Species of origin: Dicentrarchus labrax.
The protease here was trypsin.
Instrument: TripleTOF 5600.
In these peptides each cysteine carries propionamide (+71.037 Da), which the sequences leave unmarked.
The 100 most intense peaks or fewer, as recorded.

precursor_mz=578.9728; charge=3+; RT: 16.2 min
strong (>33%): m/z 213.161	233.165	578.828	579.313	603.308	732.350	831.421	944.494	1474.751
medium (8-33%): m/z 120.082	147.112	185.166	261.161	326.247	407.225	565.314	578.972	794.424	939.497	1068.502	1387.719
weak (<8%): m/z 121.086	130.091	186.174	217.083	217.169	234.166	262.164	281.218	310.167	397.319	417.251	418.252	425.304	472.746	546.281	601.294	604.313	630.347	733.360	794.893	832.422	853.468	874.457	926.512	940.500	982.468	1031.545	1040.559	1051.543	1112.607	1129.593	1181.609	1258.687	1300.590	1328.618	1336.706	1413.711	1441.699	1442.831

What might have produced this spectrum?
FLSEEVRPQLEPYK
Probability correct: 0.99

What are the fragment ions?
120.08 -> imm. F, 121.09 -> imm. F+i, 147.11 -> y1, 233.17 -> a2, 234.17 -> a2+i, 261.16 -> b2, 262.16 -> b2+i, 407.23 -> y3, 565.31 -> y9^2, 578.97 -> precursor^3, 794.42 -> y13^2, 794.89 -> b13^2, 874.46 -> y7, 1112.61 -> y9-NH3, 1181.61 -> b10-H2O, 1258.69 -> y10, 1387.72 -> y11, 1474.75 -> y12

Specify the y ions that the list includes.
y1, y3, y7, y9, y10, y11, y12 and y13.